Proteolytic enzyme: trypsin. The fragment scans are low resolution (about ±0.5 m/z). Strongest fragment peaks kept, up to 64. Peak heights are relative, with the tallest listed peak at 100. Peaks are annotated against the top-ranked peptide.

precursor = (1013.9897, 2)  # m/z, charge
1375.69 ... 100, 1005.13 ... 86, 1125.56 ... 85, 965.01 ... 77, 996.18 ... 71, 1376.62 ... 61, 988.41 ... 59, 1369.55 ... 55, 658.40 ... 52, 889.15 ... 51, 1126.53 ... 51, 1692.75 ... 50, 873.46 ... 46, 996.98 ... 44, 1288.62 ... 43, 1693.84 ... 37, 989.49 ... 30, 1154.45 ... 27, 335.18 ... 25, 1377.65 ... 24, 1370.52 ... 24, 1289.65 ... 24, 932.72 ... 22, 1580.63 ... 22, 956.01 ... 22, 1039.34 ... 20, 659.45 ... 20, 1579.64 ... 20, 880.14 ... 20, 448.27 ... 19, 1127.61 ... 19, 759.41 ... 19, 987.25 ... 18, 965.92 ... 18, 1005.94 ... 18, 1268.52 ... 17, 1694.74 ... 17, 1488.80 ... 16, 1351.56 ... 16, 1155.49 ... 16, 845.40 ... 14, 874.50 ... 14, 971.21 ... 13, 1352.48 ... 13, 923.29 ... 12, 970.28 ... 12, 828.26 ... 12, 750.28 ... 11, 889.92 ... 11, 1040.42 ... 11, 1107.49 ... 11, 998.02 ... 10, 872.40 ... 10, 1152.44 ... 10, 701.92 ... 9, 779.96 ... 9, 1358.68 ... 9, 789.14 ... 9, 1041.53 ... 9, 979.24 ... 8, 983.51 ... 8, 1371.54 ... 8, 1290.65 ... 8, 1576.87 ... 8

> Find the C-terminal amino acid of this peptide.
K (lysine).

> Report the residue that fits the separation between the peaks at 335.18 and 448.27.
For a gap of 113.09, the match is leucine or isoleucine (L/I), with residue mass 113.08.

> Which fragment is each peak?
y12 = 1375.69, parent-18^2 = 1005.13, y10 = 1125.56, y12 iso1 = 1376.62, y9 = 988.41, b12 = 1369.55, y6 = 658.40, y16^2 = 889.15, y10 iso1 = 1126.53, b15 = 1692.75, y8 = 873.46, y11 = 1288.62, b15 iso1 = 1693.84, y9 iso1 = 989.49, b10 = 1154.45, y3 = 335.18, b12 iso1 = 1370.52, y11 iso1 = 1289.65, y17^2 = 932.72, b14 iso1 = 1580.63, b9 = 1039.34, y6 iso1 = 659.45, b14 = 1579.64, y4 = 448.27, y7 = 759.41, b11 = 1268.52, y13 = 1488.80, b12-18 = 1351.56, b10 iso1 = 1155.49, y15^2 = 845.40, y8 iso1 = 874.50, b9 iso1 = 1040.42, y12-17 = 1358.68

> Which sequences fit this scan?
YSSNSISYHDNTPIISTK, 99%

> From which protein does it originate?
DBH-like monooxygenase protein 2-like protein (CGI_10006998, K1QE34), residues 976 to 993.